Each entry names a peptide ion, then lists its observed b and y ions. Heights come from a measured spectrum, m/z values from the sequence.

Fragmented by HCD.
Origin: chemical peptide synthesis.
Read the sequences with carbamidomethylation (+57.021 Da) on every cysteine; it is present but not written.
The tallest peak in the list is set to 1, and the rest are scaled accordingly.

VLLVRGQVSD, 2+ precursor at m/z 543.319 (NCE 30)
134.045; 0.080 [y1]
213.160; 0.540 [b2]
221.077; 0.430 [y2]
320.145; 0.040 [y3]
326.244; 0.080 [b3]
383.750; 0.050 [b7 2+]
433.285; 0.020 [b8 2+]
437.243; 0.020 [y8 2+]
476.801; 0.030 [b9 2+]
493.785; 0.010 [y9 2+]
581.413; 0.060 [b5]
661.326; 0.110 [y6]
760.395; 0.310 [y7]
766.493; 0.290 [b7]
865.562; 0.350 [b8]
873.479; 1.000 [y8]
952.594; 0.050 [b9]
986.563; 0.170 [y9]

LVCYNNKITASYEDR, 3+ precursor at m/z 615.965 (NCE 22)
213.160; 0.170 [b2]
370.664; 0.020 [y6 2+]
373.190; 0.060 [b3]
419.188; 0.040 [y3]
421.188; 0.030 [y7 2+]
446.721; 0.030 [b7 2+]
503.263; 0.050 [b8 2+]
553.787; 0.070 [b9 2+]
582.252; 0.060 [y4]
589.305; 0.030 [b10 2+]
655.820; 0.060 [y11 2+]
669.284; 0.120 [y5]
737.352; 0.160 [y12 2+]
740.321; 0.110 [y6]
817.367; 1.000 [y13 2+]
841.369; 0.170 [y7]
866.902; 0.080 [y14 2+]
892.435; 0.050 [b7]
954.453; 0.030 [y8]
1005.519; 0.030 [b8]

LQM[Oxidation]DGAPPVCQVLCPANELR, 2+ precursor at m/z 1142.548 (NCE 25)
175.119; 0.050 [y1]
242.150; 0.010 [b2]
504.212; 0.060 [b4]
531.289; 0.020 [y4]
632.271; 0.260 [b6]
699.378; 0.280 [y6]
729.324; 0.020 [b7]
826.916; 1.000 [y14 2+]
859.409; 0.170 [y7]
862.435; 0.020 [y15 2+]
925.445; 0.060 [b9]
972.493; 0.080 [y8]
1021.976; 0.090 [y18 2+]
1071.562; 0.050 [y9]
1085.475; 0.020 [b10]
1199.620; 0.030 [y10]
1213.534; 0.020 [b11]
1312.602; 0.060 [b12]
1359.651; 0.100 [y11]
1425.687; 0.060 [b13]
1555.772; 0.060 [y13]
1585.717; 0.090 [b14]
1652.825; 0.660 [y14]

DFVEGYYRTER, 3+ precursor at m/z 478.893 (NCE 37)
175.119; 0.440 [y1]
263.103; 0.310 [b2]
281.159; 0.020 [y4 2+]
304.162; 0.040 [y2]
362.171; 0.020 [b3]
362.690; 0.040 [y5 2+]
405.209; 0.140 [y3]
444.222; 0.050 [y6 2+]
472.733; 0.730 [y7 2+]
537.254; 0.890 [y8 2+]
586.788; 1.000 [y9 2+]
660.323; 0.020 [y10 2+]
724.374; 0.010 [y5]

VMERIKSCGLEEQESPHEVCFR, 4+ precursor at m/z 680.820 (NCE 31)
175.119; 0.300 [y1]
231.116; 0.200 [b2]
422.739; 0.100 [b7 2+]
424.198; 0.700 [y6 2+]
472.724; 0.800 [y7 2+]
482.218; 0.300 [y3]
502.754; 0.100 [b8 2+]
516.260; 0.500 [b4]
581.286; 0.800 [y4]
587.807; 0.100 [b10 2+]
629.344; 0.200 [b5]
644.791; 0.100 [y10 2+]
652.328; 0.300 [b11 2+]
670.984; 0.200 [b17 3+]
709.312; 0.300 [y11 2+]
710.329; 1.000 [y5]
713.998; 0.200 [b18 3+]
716.850; 0.300 [b12 2+]
757.439; 0.500 [b6]
773.833; 0.500 [y12 2+]
780.879; 0.200 [b13 2+]
830.375; 0.100 [y13 2+]
830.721; 0.400 [y20 3+]
845.400; 0.300 [b14 2+]
847.388; 0.400 [y6]
858.886; 0.400 [y14 2+]
874.402; 0.500 [y21 3+]
888.916; 0.200 [b15 2+]
944.441; 0.800 [y7]
1031.473; 0.300 [y8]
1160.515; 0.200 [y9]